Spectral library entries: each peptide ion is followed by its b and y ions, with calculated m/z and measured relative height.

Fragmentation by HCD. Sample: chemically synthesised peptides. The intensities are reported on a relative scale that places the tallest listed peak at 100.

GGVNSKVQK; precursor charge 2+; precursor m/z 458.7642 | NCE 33
115.050 6 b2+
147.113 85 y1+
214.119 35 b3+
275.171 27 y2+
352.208 22 y6++
374.240 31 y3+
401.743 12 y7++
415.194 6 b5+
430.253 22 y8++
502.335 19 y4+
543.289 6 b6+
589.367 55 y5+
642.357 21 b7+
703.410 100 y6+
770.416 9 b8+

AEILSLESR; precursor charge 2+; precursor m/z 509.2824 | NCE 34
175.119 5 y1+
201.087 71 b2+
262.151 21 y2+
314.171 23 b3+
391.194 9 y3+
504.278 16 y4+
591.310 100 y5+
704.394 88 y6+
817.478 48 y7+
946.520 2 y8+

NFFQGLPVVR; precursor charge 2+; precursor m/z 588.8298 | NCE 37
175.119 24 y1+
262.119 33 b2+
274.187 5 y2+
373.256 3 y3+
409.187 27 b3+
470.309 68 y4+
583.393 11 y5+
640.414 100 y6+
768.473 71 y7+
915.541 78 y8+
1062.609 1 y9+

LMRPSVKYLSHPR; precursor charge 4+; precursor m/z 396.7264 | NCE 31
136.589 5 y2++
137.082 4 y3+++
175.119 35 y1+
201.120 7 b3++
205.119 9 y3++
245.132 2 b2+
248.635 10 y4++
272.172 100 y2+
293.163 3 b5++
300.840 2 y7+++
305.177 12 y5++
386.709 17 y6++
395.224 4 y10+++
401.233 12 b3+
406.744 2 b7++
409.231 26 y3+
438.245 2 b11+++
447.258 13 y11+++
450.756 15 y7++
488.276 14 b8++
490.938 62 y12+++
496.263 98 y4+
543.806 2 y9++
544.818 3 b9++
585.318 23 b5+
588.334 17 b10++
592.333 12 y10++
609.347 68 y5+
656.863 2 b11++
684.386 13 b6+
772.410 45 y6+
812.481 5 b7+
900.505 4 y7+
975.544 1 b8+

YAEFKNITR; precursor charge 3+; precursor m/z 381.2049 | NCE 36
175.119 38 y1+
235.108 10 b2+
276.167 43 y2+
316.198 7 y5++
364.150 1 b3+
389.251 35 y3+
389.732 5 y6++
489.772 1 y8++
503.294 100 y4+
631.389 48 y5+
778.457 31 y6+
907.500 2 y7+